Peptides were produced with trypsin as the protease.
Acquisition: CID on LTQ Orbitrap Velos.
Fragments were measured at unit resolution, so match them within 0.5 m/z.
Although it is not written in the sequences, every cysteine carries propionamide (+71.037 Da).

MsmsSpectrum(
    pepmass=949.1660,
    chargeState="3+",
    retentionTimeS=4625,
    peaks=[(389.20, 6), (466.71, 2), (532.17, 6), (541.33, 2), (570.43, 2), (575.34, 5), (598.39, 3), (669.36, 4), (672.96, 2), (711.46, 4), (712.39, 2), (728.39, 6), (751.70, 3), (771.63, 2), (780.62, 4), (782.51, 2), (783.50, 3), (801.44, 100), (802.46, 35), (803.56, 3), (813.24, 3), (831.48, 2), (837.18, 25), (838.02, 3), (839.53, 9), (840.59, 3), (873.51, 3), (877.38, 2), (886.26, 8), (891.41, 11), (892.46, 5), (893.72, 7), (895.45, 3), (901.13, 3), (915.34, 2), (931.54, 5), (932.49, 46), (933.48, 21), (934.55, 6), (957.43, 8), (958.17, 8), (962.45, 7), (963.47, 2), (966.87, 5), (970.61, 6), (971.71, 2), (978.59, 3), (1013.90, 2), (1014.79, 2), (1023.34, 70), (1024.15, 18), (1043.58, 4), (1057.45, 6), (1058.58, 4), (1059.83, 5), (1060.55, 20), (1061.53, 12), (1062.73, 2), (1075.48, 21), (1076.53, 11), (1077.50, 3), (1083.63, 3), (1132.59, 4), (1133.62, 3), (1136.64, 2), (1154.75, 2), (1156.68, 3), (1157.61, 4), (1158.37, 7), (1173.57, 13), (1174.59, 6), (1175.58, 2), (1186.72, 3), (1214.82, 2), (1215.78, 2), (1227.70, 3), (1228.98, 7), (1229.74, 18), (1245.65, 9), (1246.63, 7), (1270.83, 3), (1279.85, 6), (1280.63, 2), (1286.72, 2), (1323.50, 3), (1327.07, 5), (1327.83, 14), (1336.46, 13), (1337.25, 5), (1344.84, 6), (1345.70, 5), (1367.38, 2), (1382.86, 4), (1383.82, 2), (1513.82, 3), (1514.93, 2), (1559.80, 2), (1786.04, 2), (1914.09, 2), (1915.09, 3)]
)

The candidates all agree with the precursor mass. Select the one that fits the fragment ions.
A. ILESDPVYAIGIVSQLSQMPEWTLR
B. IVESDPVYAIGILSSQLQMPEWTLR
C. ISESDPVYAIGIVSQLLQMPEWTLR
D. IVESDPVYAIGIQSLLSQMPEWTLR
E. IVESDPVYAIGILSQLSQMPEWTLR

ISESDPVYAIGIVSQLLQMPEWTLR, candidate C.

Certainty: 99%
Matched peaks: 801.44 [y6], 1023.34 [b19^2+], 932.49 [y7], 802.46 [y6 iso1], 837.18 [b16^2+], 1075.48 [b10], 933.48 [y7 iso1], 1060.55 [y8], 1173.57 [y9], 1336.46 [b24^2+], 1061.53 [y8 iso1], 891.41 [b8], 1076.53 [b10 iso1], 1245.65 [b12], 886.26 [y15^2+], 957.43 [b18^2+], 1246.63 [b12 iso1], 962.45 [b9], 728.39 [b7], 1174.59 [y9 iso1], 1279.85 [b23^2+], 1344.84 [b13], 532.17 [b5], 1059.83 [y18^2+], 1345.70 [b13 iso1], 892.46 [b8 iso1], 575.34 [y4], 1157.61 [y20^2+], 1132.59 [b11], 783.50 [y6-H2O], 1915.09 [b18 iso1], 873.51 [b8-H2O], 1133.62 [b11 iso1], 963.47 [b9 iso1], 466.71 [y7^2+], 672.96 [b13^2+], 1914.09 [b18], 1286.72 [y10], 1559.80 [b15], 1786.04 [b17]